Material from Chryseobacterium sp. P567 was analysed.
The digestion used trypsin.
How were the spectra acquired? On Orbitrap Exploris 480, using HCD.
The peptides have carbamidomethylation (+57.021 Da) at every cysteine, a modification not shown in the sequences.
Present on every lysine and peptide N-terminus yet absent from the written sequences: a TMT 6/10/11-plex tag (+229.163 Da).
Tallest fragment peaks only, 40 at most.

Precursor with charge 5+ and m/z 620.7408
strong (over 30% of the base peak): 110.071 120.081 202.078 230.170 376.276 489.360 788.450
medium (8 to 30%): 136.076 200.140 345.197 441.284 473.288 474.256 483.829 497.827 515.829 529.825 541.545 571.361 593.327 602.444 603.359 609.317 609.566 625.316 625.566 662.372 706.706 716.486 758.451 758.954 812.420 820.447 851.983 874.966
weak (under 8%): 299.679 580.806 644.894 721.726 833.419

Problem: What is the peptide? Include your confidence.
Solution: M[+15.9949]KPNIFFTADHHFGHENIIK
Estimated confidence: 99%

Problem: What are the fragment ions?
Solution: 110.071: imm(H), 120.081: imm(F), 230.170: whole tag, 376.276: y1, 473.288: b4 2+, 489.360: y2, 529.825: b5 2+, 602.444: y3, 603.359: b6 2+, 662.372: y9 2+, 706.706: b14 3+, 716.486: y4, 820.447: b10 2+, 833.419: b17 3+

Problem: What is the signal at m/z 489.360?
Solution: The identity of the m/z 489.360 peak is y2: the last 2 residues (IK), charge 1+.

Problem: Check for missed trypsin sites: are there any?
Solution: Zero missed sites.